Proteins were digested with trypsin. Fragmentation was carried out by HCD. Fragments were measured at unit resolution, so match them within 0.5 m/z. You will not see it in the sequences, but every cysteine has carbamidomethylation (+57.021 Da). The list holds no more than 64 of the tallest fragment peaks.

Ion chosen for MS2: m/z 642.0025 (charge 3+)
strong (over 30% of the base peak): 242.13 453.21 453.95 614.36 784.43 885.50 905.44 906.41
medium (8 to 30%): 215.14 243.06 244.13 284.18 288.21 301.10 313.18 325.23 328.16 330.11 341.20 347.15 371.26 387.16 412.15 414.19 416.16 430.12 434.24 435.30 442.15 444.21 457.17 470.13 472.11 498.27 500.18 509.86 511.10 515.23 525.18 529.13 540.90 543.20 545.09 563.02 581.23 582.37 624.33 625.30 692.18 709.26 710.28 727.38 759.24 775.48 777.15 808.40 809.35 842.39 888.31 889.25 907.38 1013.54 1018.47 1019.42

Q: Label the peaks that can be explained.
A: y8 = 905.44, y8^2 = 453.21, b8^2 = 453.95, y2-H2O = 242.13, y6 = 709.26, y5 = 581.23, b2 = 215.14, y4 = 434.24, y7 = 808.40, b3 = 330.11, b9 = 1019.42, y9^2 = 509.86, y5+i = 582.37, y3 = 347.15, y9 = 1018.47, y4-H2O = 416.16

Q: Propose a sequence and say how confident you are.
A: TIDFGGWELPVQFSSIK (secure)